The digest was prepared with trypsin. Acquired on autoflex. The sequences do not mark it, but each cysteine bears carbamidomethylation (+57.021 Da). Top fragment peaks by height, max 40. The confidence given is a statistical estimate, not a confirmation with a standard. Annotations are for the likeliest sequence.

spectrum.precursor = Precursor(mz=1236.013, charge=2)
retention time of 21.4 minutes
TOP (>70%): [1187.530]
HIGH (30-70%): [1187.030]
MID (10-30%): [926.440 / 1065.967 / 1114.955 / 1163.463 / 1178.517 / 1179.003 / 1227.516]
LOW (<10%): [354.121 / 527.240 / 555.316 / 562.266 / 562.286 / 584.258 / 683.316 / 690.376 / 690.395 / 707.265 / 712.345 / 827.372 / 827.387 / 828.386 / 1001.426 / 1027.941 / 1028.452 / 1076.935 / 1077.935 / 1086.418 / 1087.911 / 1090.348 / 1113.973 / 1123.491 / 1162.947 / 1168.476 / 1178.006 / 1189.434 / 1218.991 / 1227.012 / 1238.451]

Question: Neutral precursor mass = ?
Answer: Take the m/z, subtract 1.00728, multiply what remains by 2, and you get 2470.011 Da.

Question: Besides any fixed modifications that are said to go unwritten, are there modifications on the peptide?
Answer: The answer is yes: phosphorylation on S10.

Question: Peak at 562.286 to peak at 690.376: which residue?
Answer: Delta = 128.090; match: lysine (K) (residue mass 128.095).

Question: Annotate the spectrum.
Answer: 562.286 -> y5; 584.258 -> b11-H3PO4++; 683.316 -> int. PEIEDV; 690.376 -> y6; 712.345 -> b6; 827.372 -> b7; 926.440 -> b8; 1001.426 -> y17++; 1027.941 -> b18-H3PO4++; 1028.452 -> b18-H3PO4++ isotope; 1076.935 -> b18++; 1113.973 -> b20-H3PO4++; 1162.947 -> b20++; 1178.517 -> y20++; 1187.030 -> prec-H3PO4++; 1187.530 -> prec-H3PO4++ isotope; 1227.012 -> prec-H2O++; 1227.516 -> prec-NH3++

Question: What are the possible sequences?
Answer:
* DKPEIEDVGS[Phospho]DEEEEKKDGDK, 99%

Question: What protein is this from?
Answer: Heat shock protein HSP 90-alpha A2 (HSP90AA2P, Q14568), residues 254 to 274 (other genes whose proteins hold it: 1).

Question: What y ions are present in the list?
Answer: y5, y6, y17 and y20.

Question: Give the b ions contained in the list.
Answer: b6, b7, b8, b18 and b20.